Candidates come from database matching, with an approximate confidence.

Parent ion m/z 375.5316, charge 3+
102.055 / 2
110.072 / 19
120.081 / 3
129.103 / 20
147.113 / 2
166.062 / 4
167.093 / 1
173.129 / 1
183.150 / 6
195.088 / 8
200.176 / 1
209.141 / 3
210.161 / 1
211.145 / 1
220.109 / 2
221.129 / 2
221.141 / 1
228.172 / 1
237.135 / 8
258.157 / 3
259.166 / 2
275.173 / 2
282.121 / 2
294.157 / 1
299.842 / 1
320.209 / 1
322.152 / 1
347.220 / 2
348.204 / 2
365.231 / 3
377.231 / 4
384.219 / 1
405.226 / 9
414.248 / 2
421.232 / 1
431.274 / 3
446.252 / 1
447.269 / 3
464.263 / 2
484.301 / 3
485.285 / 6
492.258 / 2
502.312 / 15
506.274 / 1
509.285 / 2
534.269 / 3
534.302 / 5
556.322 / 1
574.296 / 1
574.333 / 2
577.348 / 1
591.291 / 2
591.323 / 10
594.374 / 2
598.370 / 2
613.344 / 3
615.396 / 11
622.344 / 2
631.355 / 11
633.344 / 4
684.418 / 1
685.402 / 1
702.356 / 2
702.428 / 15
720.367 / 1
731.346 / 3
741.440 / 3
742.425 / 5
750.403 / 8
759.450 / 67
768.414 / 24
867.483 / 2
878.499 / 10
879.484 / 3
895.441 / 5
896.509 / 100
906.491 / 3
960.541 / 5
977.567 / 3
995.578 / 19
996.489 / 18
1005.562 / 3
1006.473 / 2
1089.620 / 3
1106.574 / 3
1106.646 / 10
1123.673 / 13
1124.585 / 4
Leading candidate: RTFEGSGRSK (90%)
Molecular formula: C46H77N17O16 | Calculated monoisotopic mass: 1123.5734 Da | Precursor error: -0.4 ppm | Share of listed intensity explained: 13% | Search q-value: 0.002 | Protein: Double-stranded RNA-specific editase B2 (ADARB2, Q9NS39) | Protein positions: 315-324 | Organism: Homo sapiens
Assigned peaks: 102.055 (imm E); 120.081 (imm F); 129.103 (y1-H2O); 147.113 (y1); 258.157 (b2); 377.231 (a3); 405.226 (b3); 447.269 (y4); 506.274 (a4); 534.269 (b4); 534.302 (y5); 574.296 (y6-NH3); 591.291 (b5); 591.323 (y6); 702.356 (y7-H2O); 720.367 (y7); 1124.585 (precursor)
Looks chimeric with: KVHGSLARAGK (3+), giving 228.172 (b2); 275.173 (y3); 365.231 (b3); 431.274 (y4); 502.312 (y5); 509.285 (b5); 615.396 (y6); 702.428 (y7); 759.450 (y8); 896.509 (y9); 977.567 (b10); 995.578 (y10)

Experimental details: Taxon: Homo sapiens. Sample details: strain: ECN90 beta-cell line; material: pancreatic beta cells; treatment: interferon-alpha; fraction: odd HPLC fractions pool. Take into account that no protease digestion was applied to these peptides. Spectra from Q Exactive HF.